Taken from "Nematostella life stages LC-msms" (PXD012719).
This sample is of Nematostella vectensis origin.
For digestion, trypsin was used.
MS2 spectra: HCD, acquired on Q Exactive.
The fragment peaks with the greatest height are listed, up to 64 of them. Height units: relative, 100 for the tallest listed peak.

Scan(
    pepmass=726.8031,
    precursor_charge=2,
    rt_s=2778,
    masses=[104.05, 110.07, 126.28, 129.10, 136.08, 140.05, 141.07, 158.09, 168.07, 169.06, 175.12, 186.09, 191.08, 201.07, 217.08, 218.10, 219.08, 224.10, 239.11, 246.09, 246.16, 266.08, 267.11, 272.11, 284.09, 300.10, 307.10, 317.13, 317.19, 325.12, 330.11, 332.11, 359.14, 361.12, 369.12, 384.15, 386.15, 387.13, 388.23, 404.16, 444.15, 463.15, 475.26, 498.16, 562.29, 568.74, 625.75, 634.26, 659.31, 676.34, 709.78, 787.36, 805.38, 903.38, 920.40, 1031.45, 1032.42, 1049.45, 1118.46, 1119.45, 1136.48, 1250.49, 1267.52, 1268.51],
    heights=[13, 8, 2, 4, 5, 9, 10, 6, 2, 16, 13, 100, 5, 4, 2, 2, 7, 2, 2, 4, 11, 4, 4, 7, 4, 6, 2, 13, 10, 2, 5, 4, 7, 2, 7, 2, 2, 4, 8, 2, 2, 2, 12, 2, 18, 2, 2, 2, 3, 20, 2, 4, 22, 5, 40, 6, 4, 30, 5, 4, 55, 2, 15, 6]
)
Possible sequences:
1) ANMSEDENSSAAAR (0.99)
Intensity explained: 83%
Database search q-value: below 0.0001
Taxon: Nematostella vectensis
Neutral mass: 1451.592 Da
Order taken from the database: A1-N2
Labelled peaks: imm M (104.05), a2+ (158.09), b2-NH3+ (169.06), y1+ (175.12), b2+ (186.09), MS-CO internal (191.08), MS-H2O internal (201.07), SE internal (217.08), NM-CO internal (218.10), MS internal (219.08), NM internal (246.09), y2+ (246.16), b3-NH3+ (300.10), b3+ (317.13), y3+ (317.19), SED internal (332.11), b4-H2O+ (386.15), b4-NH3+ (387.13), y4+ (388.23), b4+ (404.16), y5+ (475.26), y6+ (562.29), y11++ (568.74), y12-NH3++ (625.75), y12++ (634.26), y7-NH3+ (659.31), y7+ (676.34), y8-H2O+ (787.36), y8+ (805.38), y9-NH3+ (903.38), y9+ (920.40), y10-H2O+ (1031.45), y10-NH3+ (1032.42), y10+ (1049.45), y11-H2O+ (1118.46), y11-NH3+ (1119.45), y11+ (1136.48), y12-NH3+ (1250.49), y12+ (1267.52)